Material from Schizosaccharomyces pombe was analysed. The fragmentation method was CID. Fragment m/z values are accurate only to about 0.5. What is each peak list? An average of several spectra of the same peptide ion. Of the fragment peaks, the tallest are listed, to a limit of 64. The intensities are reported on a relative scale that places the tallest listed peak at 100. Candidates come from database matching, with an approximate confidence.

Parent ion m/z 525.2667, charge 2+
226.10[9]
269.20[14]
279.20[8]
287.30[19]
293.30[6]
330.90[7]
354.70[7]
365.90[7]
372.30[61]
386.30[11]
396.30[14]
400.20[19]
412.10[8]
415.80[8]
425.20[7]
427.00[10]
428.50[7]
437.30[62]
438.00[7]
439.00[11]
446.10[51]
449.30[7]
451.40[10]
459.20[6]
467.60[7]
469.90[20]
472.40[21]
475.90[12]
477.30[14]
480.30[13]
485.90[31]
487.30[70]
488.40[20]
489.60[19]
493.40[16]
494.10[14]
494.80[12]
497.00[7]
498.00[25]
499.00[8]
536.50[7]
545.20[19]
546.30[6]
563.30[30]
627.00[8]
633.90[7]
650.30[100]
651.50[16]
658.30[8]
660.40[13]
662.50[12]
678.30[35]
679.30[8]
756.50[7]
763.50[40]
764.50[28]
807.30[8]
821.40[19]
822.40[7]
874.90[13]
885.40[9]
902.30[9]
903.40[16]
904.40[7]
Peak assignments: y3 +PQK (372.30), y4 +D (487.30), y5 +Y (650.30), y6 +L (763.50), y7(2+) +Q (446.10), y8(2+) +T (497.00), b3 +GTQ (287.30), b4 +L (400.20), b5 +Y (563.30), b6 +D (678.30), b8 +PQ (903.40), b3-H2O (269.20), b5-H2O (545.20), b6-H2O (660.40), b8-H2O (885.40), y4 isotope (488.40), b6 isotope (679.30), b8 isotope (904.40)
Match: GTQLYDPQK (prob. 99%)
Molecular formula: C46H72N12O16
Calculated mass: 1048.5189 Da
Explained intensity: 48%
Bonds covered: 7 of 8
Taxon: Schizosaccharomyces pombe
Order not fixed by the main ion series: P7-Q8